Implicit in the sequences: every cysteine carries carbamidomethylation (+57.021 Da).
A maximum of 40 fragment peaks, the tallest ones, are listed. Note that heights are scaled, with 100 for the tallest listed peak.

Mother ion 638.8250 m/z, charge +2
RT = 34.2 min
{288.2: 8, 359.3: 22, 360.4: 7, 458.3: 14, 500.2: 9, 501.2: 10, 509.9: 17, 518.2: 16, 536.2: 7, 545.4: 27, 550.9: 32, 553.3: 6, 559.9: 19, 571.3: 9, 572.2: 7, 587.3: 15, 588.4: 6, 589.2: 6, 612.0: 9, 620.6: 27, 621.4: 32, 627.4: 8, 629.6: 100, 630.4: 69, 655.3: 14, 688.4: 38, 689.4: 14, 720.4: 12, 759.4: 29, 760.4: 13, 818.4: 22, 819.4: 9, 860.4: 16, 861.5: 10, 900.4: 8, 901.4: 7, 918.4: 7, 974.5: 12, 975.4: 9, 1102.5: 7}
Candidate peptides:
- SAGSNTATEVAIR (very high)
Molecular formula: C51H89N17O21; Precursor mass error: -5.0 ppm; Bond coverage: 10 of 12; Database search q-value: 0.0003
Peak labels:
288.2  y2
359.3  y3
360.4  y3 iso1
458.3  y4
500.2  b6-H2O
501.2  b6-NH3
518.2  b6
550.9  y11-H2O(2+)
559.9  y11(2+)
571.3  b7-H2O
587.3  y5
588.4  y5 iso1
589.2  b7
629.6  precursor-H2O(2+)
688.4  y6
689.4  y6 iso1
759.4  y7
760.4  y7 iso1
819.4  b9
860.4  y8
861.5  y8 iso1
900.4  b10-H2O
918.4  b10
974.5  y9
975.4  y9 iso1
1102.5  b12

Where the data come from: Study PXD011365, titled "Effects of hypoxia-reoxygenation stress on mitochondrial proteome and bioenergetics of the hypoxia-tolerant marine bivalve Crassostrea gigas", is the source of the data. The sample was sourced from Magallana gigas. Experimental condition: material: gill mitochondria; extract: phosphoprotein-enriched mitochondrial proteins. Digestion was done with trypsin. Fragmentation type: CID. Low-resolution MS/MS; allow 0.5 m/z on fragment masses.